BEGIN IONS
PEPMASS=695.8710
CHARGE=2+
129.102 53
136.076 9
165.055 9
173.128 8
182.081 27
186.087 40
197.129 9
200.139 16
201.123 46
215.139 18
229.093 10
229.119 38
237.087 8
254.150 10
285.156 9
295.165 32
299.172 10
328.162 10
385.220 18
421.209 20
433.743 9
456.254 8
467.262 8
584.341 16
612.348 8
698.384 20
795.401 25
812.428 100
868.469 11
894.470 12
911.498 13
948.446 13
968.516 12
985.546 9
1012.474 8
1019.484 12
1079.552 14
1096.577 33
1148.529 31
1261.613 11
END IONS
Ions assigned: 182.081: y1, 295.165: y2, 229.119: b2, 584.341: b6, 698.384: b7, 812.428: b8, 911.498: b9, 456.254: b9(2+), 968.516: b10, 1096.577: b11, 467.262: b5-18, 795.401: b8-17, 894.470: b9-17, 1079.552: b11-17, 201.123: a2, 186.087: internal GQ, 200.139: internal AK, 229.093: internal NN, 285.156: internal VGQ, 299.172: internal GQI, 328.162: internal VNN, 136.076: imm. Y
Putative peptide: DLAKGVNNVGQIY (prob. 99%)
Explained intensity: 66%
Protein's organism: Caenorhabditis elegans
Precursor neutral mass: 1389.727 Da
Residues the ladder does not order: D1-L2, A3-V6

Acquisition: Sample origin: Caenorhabditis elegans. The sample: strain: syp-4::ha(ie29); gfp::cosa-1(meIs8); genotype: HA-tagged SYP-4, GFP-tagged COSA-1; material: meiotic nuclei from germline; time: young adult (48 hours after L1); medium: peptone-enriched nematode growth medium with E. coli OP50; treatment: bait: anti-HA antibody (SYP-4::HA); extract: anti-HA immunoprecipitation, in-gel digestion. The proteins underwent chymotrypsin digestion.